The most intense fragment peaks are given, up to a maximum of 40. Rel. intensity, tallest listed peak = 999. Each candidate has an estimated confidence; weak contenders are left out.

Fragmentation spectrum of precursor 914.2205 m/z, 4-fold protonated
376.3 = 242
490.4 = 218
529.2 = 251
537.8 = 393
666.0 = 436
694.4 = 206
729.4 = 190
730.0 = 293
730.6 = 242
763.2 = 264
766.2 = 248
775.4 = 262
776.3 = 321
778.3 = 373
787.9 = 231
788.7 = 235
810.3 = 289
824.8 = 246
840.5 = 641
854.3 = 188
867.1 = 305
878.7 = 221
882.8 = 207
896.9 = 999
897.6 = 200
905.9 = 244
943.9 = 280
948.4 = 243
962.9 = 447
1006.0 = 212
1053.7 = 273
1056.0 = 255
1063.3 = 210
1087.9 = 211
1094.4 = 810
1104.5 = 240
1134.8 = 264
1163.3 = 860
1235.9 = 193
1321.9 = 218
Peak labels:
y1 376.3
b3 529.2
b10^2 537.8
b14^2 666.0
b16^2 730.0
y16^2 1063.3
b26^2 1235.9
Top candidate: [TMT6plex]-ALDASASSAAGAGAGAADSLPAEDLTW[Trp->Kynurenin]LEDFLK[TMT6plex] - very low

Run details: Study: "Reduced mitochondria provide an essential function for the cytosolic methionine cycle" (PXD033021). The sample was prepared from Paratrimastix pyriformis. Conditions of this sample: material: cells; tmt channels: differential centrifugation subcellular fractions (LOPIT). Protease used: trypsin. Instrument = Orbitrap Fusion; fragmentation = CID. Fragment tolerance: 0.5 m/z.